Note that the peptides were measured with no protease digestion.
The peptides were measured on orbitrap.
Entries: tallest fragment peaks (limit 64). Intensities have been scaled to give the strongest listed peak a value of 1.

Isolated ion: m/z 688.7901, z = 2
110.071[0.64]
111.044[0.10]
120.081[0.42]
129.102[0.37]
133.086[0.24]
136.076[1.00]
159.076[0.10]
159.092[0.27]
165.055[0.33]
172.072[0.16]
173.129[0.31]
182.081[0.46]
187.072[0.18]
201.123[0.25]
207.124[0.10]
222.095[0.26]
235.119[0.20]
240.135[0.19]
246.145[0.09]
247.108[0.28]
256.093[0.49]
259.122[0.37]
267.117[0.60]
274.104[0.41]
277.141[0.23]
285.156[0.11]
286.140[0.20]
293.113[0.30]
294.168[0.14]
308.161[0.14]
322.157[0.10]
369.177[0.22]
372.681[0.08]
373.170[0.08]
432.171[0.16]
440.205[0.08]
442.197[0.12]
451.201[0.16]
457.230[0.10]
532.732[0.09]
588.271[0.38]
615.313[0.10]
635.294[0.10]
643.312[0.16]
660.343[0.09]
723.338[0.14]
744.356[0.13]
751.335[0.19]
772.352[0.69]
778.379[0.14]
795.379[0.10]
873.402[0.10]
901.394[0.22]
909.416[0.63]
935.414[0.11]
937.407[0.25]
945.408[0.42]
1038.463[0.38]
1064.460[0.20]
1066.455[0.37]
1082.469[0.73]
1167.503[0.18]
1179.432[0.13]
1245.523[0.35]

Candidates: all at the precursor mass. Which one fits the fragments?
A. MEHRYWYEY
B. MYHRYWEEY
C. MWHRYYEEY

B: MYHRYWEEY.

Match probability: 0.99
What each peak is: {"y1": 182.08, "y6": 945.41, "y7": 1082.47, "y8": 1245.52, "b3": 432.17, "b4": 588.27, "b5": 751.34, "b6": 937.41, "b7": 1066.46, "y2-H2O": 293.11, "y7-H2O": 1064.46, "y7-H2O(2+)": 532.73, "a2": 267.12, "a5": 723.34, "a6": 909.42, "a7": 1038.46, "internal-YHR": 457.23, "internal-RYWE": 635.29, "internal-HRYW": 643.31, "immonium H": 110.07, "immonium Y": 136.08, "immonium W": 159.09}